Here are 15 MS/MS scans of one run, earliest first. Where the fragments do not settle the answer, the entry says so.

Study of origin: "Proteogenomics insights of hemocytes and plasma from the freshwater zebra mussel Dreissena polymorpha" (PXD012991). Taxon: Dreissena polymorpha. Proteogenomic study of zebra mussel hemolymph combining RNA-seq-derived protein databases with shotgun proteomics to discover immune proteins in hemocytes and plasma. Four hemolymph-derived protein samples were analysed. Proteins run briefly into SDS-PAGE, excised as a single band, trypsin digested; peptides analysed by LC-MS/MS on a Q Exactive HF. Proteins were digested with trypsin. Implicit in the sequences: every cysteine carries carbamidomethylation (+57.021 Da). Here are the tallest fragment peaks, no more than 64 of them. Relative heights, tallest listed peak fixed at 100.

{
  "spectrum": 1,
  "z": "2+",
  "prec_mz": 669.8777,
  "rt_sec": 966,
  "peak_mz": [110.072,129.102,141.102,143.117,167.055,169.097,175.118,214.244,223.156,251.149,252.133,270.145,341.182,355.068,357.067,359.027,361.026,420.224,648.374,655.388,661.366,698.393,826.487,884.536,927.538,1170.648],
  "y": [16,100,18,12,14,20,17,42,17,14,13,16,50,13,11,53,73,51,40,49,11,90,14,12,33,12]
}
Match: APTAATKPK[Carbamyl]APSR (55%) or APTAATK[Carbamyl]PKAPSR (25%) or something else (20%)
Localization is not certain.
Assignments, taking the likeliest candidate: a2 (141.102), b2 (169.097), y1 (175.118), b3-H2O (252.133), b3 (270.145), b4 (341.182), precursor-NH3++ (661.366), y6 (698.393), y7 (826.487), y8 (927.538), y11 (1170.648)

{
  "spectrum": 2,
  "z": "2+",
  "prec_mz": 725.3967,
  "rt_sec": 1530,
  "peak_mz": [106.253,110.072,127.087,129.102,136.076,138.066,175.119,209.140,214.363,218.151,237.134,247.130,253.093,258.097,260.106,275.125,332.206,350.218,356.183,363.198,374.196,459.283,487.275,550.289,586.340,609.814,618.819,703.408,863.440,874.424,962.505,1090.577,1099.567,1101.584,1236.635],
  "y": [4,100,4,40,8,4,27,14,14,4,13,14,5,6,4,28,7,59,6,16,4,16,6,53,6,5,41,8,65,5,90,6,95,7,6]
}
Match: VLHHVCQIVSTR with an M+1 precursor (99%)
Modifications: only the fixed ones
Theoretical neutral mass: 1447.7718 Da
Bond coverage: 8 of 11
Order not fixed by the main ion series: V1-L2, I8-V9, S10-T11
Assignments: H immonium (110.072), y1 (175.119), int HV-CO (209.140), int HV (237.134), int HH-CO (247.130), int VC (260.106), int HH (275.125), b3-H2O (332.206), b3 (350.218), y3 (363.198), int HHV (374.196), a4 (459.283), b4 (487.275), y9++ (550.289), b5 (586.340), y10-H2O++ (609.814), y10++ (618.819), y6 (703.408), y7 (863.440), b7 (874.424), y8 (962.505), y9 (1099.567), y10 (1236.635)

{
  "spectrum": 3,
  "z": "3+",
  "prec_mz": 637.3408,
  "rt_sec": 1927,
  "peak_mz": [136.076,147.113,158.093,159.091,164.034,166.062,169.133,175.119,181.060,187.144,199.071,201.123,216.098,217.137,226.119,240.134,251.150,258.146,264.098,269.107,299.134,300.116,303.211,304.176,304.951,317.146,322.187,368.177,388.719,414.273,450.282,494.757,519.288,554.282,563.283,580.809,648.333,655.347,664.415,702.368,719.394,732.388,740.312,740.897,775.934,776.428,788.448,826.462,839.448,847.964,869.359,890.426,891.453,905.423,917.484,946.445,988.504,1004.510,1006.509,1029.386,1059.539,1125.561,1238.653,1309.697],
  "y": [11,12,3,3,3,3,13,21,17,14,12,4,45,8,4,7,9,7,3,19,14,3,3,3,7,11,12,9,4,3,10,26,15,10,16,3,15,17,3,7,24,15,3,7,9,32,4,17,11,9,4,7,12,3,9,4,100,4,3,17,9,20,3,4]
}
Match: SQTIK[Carbamyl]ALHPDKESSIGR (90%)
Modifications: carbamylation on K5
Theoretical neutral mass: 1909.0017 Da
Bond coverage: 12 of 16
Order not fixed by the main ion series: S1-Q2, S13-G16
Assignments: y1-NH3 (158.093), y1 (175.119), b2-NH3 (199.071), int SI (201.123), b2 (216.098), int KE-H2O (240.134), int LH (251.150), int KE (258.146), b3-H2O (299.134), b3-NH3 (300.116), b3 (317.146), int ALH (322.187), y7++ (388.719), y9++ (494.757), y5 (519.288), y10-H2O++ (554.282), y10++ (563.283), y6 (648.333), y12++ (655.347), y13-NH3++ (732.388), y13++ (740.897), y7 (776.428), y15-NH3++ (839.448), y15++ (847.964), y8 (891.453), y9 (988.504), y10 (1125.561), y11 (1238.653), y12 (1309.697)

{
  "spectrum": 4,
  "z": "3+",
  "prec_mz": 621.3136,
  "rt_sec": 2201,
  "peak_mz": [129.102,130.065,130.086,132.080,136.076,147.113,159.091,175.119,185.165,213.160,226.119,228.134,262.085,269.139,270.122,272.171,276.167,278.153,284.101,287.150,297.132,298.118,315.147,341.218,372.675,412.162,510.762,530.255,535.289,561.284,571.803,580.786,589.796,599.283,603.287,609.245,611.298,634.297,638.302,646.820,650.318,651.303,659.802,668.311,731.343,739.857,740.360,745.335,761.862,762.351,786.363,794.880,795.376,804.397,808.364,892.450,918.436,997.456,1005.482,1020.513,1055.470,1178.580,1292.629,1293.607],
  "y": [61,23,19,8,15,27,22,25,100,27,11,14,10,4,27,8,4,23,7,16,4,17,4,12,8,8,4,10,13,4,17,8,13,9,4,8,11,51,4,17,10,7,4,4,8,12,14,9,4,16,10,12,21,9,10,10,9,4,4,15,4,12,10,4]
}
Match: no reliable match

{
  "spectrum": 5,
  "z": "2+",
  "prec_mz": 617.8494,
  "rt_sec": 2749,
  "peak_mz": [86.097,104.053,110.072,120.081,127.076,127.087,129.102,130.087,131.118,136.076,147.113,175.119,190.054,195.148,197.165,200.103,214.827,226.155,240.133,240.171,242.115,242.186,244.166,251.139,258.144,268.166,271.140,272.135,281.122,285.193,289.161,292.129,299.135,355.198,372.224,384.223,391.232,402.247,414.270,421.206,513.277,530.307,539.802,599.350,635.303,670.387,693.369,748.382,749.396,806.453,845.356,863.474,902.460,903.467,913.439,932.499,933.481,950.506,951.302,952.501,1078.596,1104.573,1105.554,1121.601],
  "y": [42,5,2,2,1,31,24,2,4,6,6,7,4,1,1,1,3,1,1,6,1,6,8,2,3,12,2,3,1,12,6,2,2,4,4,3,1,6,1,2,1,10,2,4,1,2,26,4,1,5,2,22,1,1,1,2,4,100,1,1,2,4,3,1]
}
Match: LK[Carbamyl]SGLYQINR (55%) or [Carbamyl]-LKSGLYQINR (30%) or something else (15%)
Localization is not certain.
Assignments, taking the likeliest candidate: L/I immonium (86.097), Y immonium (136.076), y1 (175.119), int SGL-H2O (240.133), int SGL (258.144), b2-NH3 (268.166), y2-NH3 (272.135), b2 (285.193), y2 (289.161), int YQ (292.129), b3-NH3 (355.198), b3 (372.224), y3 (402.247), int SGLY (421.206), y4-NH3 (513.277), y4 (530.307), y5 (693.369), y6 (806.453), y7 (863.474), y8-H2O (932.499), y8-NH3 (933.481), y8 (950.506), y9-NH3 (1104.573), y9 (1121.601)

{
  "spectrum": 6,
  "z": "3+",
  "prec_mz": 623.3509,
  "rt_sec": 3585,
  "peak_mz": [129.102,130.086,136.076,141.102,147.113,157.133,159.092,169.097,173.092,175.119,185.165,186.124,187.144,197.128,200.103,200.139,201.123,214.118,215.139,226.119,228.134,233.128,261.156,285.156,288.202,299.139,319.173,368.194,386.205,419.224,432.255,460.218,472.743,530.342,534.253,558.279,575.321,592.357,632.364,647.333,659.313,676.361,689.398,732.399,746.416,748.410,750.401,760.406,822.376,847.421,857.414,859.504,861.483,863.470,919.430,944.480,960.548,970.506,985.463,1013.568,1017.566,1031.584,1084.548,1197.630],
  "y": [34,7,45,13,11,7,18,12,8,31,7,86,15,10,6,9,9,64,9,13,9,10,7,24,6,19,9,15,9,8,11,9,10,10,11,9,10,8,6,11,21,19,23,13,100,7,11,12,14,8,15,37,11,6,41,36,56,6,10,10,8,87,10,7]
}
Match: none found

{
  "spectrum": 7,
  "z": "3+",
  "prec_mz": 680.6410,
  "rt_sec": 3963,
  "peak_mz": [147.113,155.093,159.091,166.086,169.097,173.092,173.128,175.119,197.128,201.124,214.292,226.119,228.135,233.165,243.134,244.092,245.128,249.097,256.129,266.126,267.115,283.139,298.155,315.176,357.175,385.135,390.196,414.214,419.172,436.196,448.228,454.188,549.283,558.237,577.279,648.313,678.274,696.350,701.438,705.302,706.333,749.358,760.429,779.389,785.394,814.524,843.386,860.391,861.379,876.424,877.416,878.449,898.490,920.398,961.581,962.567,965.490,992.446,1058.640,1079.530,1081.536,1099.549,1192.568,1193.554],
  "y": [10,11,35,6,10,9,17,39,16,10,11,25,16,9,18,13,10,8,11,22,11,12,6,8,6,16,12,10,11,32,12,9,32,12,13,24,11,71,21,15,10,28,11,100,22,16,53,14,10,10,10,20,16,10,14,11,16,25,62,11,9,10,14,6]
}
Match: EASDFQPASIDQTAESWR with an M+2 precursor (80%) or EASDFQ[Deamidated]PASIDQTAESWR with an M+1 precursor (10%)
A deamidated peptide is hard to tell from a heavier isotope of the unmodified one.
Assignments, taking the likeliest candidate: W immonium (159.091), a2 (173.092), y1 (175.119), int PAS (256.129), int IDQ (357.175), b4-H2O (385.135), y3 (448.228), y4 (577.279), y5 (648.313), b6 (678.274), y6 (749.358), y7-NH3 (860.391), y7 (877.416), y8 (992.446), y10 (1192.568)

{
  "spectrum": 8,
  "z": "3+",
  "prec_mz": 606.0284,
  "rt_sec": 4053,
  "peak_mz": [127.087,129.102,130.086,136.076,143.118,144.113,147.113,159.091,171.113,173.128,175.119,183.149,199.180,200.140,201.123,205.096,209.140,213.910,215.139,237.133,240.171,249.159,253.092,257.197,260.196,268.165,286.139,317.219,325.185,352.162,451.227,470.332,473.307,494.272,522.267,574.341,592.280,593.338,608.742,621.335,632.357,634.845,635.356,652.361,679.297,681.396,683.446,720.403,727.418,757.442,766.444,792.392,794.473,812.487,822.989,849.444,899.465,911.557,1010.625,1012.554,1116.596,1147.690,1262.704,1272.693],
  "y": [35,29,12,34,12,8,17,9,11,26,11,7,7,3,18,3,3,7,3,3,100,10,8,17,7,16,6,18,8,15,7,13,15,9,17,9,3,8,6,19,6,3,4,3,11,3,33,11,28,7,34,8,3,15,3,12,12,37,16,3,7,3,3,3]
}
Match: K[Carbamyl]IGLVDHVVEPIGVGIK (85%) or something else (15%)
Modifications: carbamylation on K1
Theoretical neutral mass: 1815.0618 Da
Bond coverage: 13 of 16
Order not fixed by the main ion series: G3-L4, P11-I12, G13-V14
Assignments: y1-H2O (129.102), y1-NH3 (130.086), a1 (144.113), y1 (147.113), a2 (257.197), y2 (260.196), b2-NH3 (268.165), y3 (317.219), b3-NH3 (325.185), int VDH (352.162), int VDHV (451.227), y5 (473.307), y11++ (574.341), b6-NH3 (652.361), y13++ (681.396), y7 (683.446), y15-H2O++ (757.442), y15++ (766.444), y8-H2O (794.473), y8 (812.487), y16++ (822.989), y9 (911.557), y10 (1010.625), b10-NH3 (1116.596), y11 (1147.690), y12 (1262.704)

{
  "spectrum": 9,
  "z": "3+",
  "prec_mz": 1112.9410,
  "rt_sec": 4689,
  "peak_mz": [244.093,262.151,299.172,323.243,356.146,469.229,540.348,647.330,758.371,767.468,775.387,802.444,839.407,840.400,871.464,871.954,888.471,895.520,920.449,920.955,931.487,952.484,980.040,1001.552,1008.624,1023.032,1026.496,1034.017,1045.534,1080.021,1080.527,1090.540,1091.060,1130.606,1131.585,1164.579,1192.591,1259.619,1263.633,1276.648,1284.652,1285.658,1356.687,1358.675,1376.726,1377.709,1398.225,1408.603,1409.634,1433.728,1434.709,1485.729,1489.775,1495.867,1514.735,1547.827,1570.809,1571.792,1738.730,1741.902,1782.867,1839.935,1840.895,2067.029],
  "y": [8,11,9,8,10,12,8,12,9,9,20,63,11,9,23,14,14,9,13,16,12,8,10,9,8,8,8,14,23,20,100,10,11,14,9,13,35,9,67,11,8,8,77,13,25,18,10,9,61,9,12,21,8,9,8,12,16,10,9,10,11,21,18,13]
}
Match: KIVQAGGIQLFLGGIGPDGHIAFNEPGSSLVSR with an M+2 precursor (99%)
Modifications: none
Theoretical neutral mass: 3333.7834 Da
Bond coverage: 17 of 32
Order not fixed by the main ion series: K1-Q4, G6-I8, G13-I15, P17-D18, G19-H20, P26-V31, S32-R33
Assignments: y2 (262.151), int VQA (299.172), b3-H2O (323.243), b5 (540.348), b8 (767.468), y8 (802.444), b9 (895.520), y18++ (920.449), y18++ iso1 (920.955), y9 (931.487), b20++ (980.040), b10 (1008.624), y21++ (1034.017), y10 (1045.534), y22++ (1090.540), y11 (1192.591), y12 (1263.633), y25++ (1284.652), y13 (1376.726), y28++ (1398.225), y29++ (1433.728), y15 (1570.809), y17 (1782.867), y18 (1839.935), y21 (2067.029)

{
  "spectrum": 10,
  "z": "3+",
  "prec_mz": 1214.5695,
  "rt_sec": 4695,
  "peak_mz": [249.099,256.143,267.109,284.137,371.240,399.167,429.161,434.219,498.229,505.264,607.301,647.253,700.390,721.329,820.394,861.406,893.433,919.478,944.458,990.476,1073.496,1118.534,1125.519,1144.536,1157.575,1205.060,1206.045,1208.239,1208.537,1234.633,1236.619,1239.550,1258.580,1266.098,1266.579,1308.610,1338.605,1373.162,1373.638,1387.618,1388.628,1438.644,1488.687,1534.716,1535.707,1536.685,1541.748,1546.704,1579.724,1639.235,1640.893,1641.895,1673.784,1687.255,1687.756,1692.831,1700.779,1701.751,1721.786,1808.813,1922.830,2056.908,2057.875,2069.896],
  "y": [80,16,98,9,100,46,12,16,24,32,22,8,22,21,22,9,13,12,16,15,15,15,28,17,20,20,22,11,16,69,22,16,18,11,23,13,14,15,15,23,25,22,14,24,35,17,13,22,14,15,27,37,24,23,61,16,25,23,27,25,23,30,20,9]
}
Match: EHPWDVMVDLYFYRDPEEAEKEEQVATADK with an M+2 precursor (90%)
Modifications: none
Theoretical neutral mass: 3638.6511 Da
Bond coverage: 8 of 29
Order not fixed by the main ion series: E1-H2, P3-V6, V8-D9, L10-D15, P16-K21, E22-V25, T27-K30
Assignments: b2-H2O (249.099), b2 (267.109), int PWD (399.167), y4 (434.219), int RDPE (498.229), y5 (505.264), b5-H2O (647.253), y9 (990.476), precursor-NH3+++ (1208.239), y21++ (1266.098), y23++ (1373.162), y24++ (1438.644), y26-H2O++ (1536.685), y15 (1673.784), y28++ (1687.255), y28++ iso1 (1687.756)

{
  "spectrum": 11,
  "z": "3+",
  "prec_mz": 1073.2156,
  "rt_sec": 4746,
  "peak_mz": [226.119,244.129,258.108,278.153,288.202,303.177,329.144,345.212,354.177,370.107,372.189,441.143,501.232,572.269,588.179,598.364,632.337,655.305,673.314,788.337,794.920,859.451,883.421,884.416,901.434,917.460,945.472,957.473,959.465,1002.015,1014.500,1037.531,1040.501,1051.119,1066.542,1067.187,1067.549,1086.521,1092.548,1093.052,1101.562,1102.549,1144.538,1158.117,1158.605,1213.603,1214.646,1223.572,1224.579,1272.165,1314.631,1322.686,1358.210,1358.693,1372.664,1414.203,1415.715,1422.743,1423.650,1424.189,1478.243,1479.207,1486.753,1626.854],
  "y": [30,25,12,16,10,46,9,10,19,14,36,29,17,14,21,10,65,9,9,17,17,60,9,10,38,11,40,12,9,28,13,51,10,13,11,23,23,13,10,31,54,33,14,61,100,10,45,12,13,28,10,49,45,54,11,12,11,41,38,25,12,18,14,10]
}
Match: DKQEATDIIQALGDEGVYLVRPGDTVEQR with an M+2 precursor (99%)
Modifications: none
Theoretical neutral mass: 3214.6106 Da
Bond coverage: 16 of 28
Order not fixed by the main ion series: D1-K2, G13-D14, G16-R21, P22-D24, T25-E27, Q28-R29
Assignments: b2-H2O (226.119), b2 (244.129), int QE (258.108), y2 (303.177), int QEA (329.144), b3-H2O (354.177), b3 (372.189), b4 (501.232), b5 (572.269), y5 (632.337), b6-H2O (655.305), b6 (673.314), b7 (788.337), y14++ (794.920), y15++ (859.451), b8-H2O (883.421), b8-NH3 (884.416), b8 (901.434), y17++ (945.472), y18++ (1002.015), b9 (1014.500), y19++ (1037.531), y9-NH3 (1040.501), precursor-H2O+++ (1066.542), y20-H2O++ (1092.548), y20-NH3++ (1093.052), y20++ (1101.562), b21++ (1158.117), b11 (1213.603), y22++ (1214.646), y23++ (1272.165), y24++ (1322.686), y25++ (1358.210), y26-NH3++ (1414.203), y12-NH3 (1415.715), y26++ (1422.743), y27-NH3++ (1478.243), y27++ (1486.753)

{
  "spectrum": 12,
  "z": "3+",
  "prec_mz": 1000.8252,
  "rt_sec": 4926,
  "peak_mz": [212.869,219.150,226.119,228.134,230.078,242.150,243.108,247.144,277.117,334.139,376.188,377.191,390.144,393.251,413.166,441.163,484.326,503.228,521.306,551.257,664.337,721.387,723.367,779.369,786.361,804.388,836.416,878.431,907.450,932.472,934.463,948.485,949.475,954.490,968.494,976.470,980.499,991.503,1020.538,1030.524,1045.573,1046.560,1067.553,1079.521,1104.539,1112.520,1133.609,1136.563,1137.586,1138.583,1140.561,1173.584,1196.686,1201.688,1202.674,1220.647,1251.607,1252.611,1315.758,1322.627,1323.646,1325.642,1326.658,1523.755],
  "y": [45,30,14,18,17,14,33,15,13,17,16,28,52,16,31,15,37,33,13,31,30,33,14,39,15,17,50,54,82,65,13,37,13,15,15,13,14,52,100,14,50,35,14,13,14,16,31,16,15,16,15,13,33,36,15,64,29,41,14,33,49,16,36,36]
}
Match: NQM[Oxidation]ISTLQFQSNDQQSILADAEQFVK with an M+1 precursor (95%)
Modifications: oxidation on M3
Theoretical neutral mass: 2998.4342 Da
Bond coverage: 13 of 25
Order not fixed by the main ion series: N1-Q2, S5-L7, Q8-F9, Q10-Q15, A21-E22, F24-K26
Assignments: b2 (243.108), b3 (390.144), y3 (393.251), b4 (503.228), y4 (521.306), y6 (721.387), b7 (804.388), y7 (836.416), y8 (907.450), y9 (1020.538), b9 (1079.521), y10 (1133.609), y11 (1220.647)

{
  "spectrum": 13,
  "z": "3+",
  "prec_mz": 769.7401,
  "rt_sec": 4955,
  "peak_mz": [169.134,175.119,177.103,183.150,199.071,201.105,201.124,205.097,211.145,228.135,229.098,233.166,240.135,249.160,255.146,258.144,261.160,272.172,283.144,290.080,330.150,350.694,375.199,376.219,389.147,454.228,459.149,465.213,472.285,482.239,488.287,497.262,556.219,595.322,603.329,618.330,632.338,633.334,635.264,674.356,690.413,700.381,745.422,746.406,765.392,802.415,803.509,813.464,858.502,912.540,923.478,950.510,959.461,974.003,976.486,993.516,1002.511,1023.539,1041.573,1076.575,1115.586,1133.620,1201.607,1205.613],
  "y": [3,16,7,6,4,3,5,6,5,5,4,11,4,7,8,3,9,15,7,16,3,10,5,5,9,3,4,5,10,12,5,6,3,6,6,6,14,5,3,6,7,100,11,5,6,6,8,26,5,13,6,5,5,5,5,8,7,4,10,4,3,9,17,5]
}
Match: FYK[Carbamyl]LLNNGLCEVIPMTVPR (75%) or [Carbamyl]-FYKLLNNGLCEVIPMTVPR (10%)
Localization is not certain.
Assignments, taking the likeliest candidate: y1 (175.119), int IP-CO (183.150), int TV (201.124), int IP (211.145), y4-NH3++ (228.135), y2-NH3 (255.146), y2 (272.172), a2 (283.144), int CE (290.080), int PMT (330.150), y6++ (350.694), int CEV (389.147), b3-NH3 (465.213), y4 (472.285), b3 (482.239), b8++ (497.262), b4 (595.322), y5 (603.329), y6 (700.381), y7 (813.464), y8 (912.540), b8-NH3 (976.486), b8 (993.516), y9 (1041.573), y10 (1201.607)

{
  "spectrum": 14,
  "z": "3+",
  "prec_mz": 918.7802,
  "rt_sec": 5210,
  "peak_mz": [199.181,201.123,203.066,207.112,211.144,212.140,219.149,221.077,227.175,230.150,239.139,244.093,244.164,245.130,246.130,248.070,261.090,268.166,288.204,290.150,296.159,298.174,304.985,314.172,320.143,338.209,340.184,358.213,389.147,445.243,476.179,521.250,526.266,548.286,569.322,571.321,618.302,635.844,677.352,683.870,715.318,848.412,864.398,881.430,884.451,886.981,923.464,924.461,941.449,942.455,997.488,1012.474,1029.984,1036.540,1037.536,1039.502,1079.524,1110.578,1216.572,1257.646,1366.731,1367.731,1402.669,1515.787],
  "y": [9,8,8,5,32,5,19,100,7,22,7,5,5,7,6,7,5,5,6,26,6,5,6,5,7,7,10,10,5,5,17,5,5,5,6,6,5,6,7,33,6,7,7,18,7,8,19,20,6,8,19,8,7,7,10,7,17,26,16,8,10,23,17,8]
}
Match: TKPLEANEGGLFSGLSCLDSPLFVSD with an M+1 precursor (65%) or something else (35%)
Assignments: y2-H2O (203.066), b2-H2O (212.140), y2 (221.077), b2 (230.150), int EGG (244.093), int LEA-H2O (296.159), int SPL (298.174), int LEA (314.172), y3 (320.143), int PLE (340.184), int PLF (358.213), int CLD (389.147), int SPLF (445.243), int SCLD (476.179), b5 (569.322), y6 (677.352), b17++ (881.430), b9-NH3 (923.464), b9-NH3 iso1 (924.461), b10 (997.488), b20-H2O++ (1029.984), b11 (1110.578), b12 (1257.646)

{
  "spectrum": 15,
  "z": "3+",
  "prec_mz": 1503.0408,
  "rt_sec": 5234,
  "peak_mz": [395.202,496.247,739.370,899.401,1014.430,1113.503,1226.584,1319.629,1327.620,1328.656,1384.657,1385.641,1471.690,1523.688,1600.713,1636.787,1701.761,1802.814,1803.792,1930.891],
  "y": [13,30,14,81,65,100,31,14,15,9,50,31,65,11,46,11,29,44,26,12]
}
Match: ASTYTPYVDHIAGFLQYYENELQTTESGTIVDCGSVTGYR with an M+1 precursor (80%) or ASTYTPYVDHIAGFLQYYEN[Deamidated]ELQTTESGTIVDCGSVTGYR (5%) or something else (15%)
A deamidated peptide is hard to tell from a heavier isotope of the unmodified one.
Assignments, taking the likeliest candidate: y3 (395.202), y4 (496.247), y7 (739.370), y8 (899.401), y9 (1014.430), y10 (1113.503), y11 (1226.584), b12 (1319.629), y12 (1327.620), y13 (1384.657), y14 (1471.690), b14 (1523.688), y15 (1600.713), b15 (1636.787), y16 (1701.761), y17 (1802.814), y32-NH3++ (1803.792), y18 (1930.891)